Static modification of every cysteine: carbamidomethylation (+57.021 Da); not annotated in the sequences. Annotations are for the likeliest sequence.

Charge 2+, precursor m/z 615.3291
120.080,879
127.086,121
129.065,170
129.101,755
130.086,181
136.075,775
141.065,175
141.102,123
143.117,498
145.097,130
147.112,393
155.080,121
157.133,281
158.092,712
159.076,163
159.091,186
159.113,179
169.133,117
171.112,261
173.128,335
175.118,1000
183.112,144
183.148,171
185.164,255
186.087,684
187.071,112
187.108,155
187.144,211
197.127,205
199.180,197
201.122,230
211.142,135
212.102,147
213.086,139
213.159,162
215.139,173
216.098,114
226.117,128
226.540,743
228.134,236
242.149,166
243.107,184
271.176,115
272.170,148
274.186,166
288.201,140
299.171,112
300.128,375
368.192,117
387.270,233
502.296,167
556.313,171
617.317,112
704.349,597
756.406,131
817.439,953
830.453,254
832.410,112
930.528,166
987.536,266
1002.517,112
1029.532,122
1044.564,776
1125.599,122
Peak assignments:
m/z 175.118: y1
m/z 288.201: y2
m/z 387.270: y3
m/z 502.296: y4
m/z 617.317: y5
m/z 704.349: y6
m/z 817.439: y7
m/z 930.528: y8
m/z 987.536: y9
m/z 1044.564: y10
m/z 186.087: b2
m/z 243.107: b3
m/z 300.128: b4
m/z 271.176: y2-NH3
m/z 158.092: a2
m/z 228.134: internal GGI
m/z 299.171: internal AGGI
Shortlist:
#1 NAGGIISDDVIR [99%]
Chemical formula: C51H88N16O19
Precursor error: +2.0 ppm
Bonds covered: 10 of 11

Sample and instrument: Digestion of the proteins employed trypsin. The instrument used was Orbitrap Exploris 480.